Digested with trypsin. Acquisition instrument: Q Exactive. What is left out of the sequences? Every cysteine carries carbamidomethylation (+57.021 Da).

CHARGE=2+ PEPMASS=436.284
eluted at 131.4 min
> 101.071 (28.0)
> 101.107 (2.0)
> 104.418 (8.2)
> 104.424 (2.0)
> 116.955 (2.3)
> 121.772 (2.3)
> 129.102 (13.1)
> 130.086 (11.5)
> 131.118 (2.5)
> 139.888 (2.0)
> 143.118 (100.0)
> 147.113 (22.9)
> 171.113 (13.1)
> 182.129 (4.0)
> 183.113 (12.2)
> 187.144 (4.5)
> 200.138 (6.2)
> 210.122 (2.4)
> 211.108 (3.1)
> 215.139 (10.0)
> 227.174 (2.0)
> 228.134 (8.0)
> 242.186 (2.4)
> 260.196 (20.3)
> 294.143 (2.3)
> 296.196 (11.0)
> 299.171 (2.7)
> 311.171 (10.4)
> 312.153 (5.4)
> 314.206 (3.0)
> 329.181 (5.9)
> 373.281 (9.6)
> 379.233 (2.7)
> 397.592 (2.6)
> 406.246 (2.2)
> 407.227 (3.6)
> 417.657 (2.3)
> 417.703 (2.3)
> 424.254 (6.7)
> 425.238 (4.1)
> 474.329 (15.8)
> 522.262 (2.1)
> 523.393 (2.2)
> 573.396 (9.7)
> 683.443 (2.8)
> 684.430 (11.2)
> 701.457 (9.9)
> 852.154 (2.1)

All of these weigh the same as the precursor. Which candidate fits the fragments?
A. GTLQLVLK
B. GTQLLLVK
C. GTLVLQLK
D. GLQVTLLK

GLQVTLLK, listed as D. Matched b and y ions: 2 for A, 1 for B, 2 for C and 8 for D.

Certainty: high
Peaks accounted for:
m/z 101.071: immonium Q
m/z 101.107: immonium K
m/z 129.102: y1-H2O
m/z 130.086: y1-NH3
m/z 143.118: a2
m/z 147.113: y1
m/z 171.113: b2
m/z 187.144: int TL-CO
m/z 200.138: int QV-CO
m/z 215.139: int TL
m/z 227.174: int LL
m/z 228.134: int QV
m/z 242.186: y2-H2O
m/z 260.196: y2
m/z 296.196: int VTL-H2O
m/z 299.171: b3
m/z 311.171: int QVT-H2O
m/z 314.206: int VTL
m/z 329.181: int QVT
m/z 373.281: y3
m/z 474.329: y4
m/z 573.396: y5
m/z 683.443: y6-H2O
m/z 684.430: y6-NH3
m/z 701.457: y6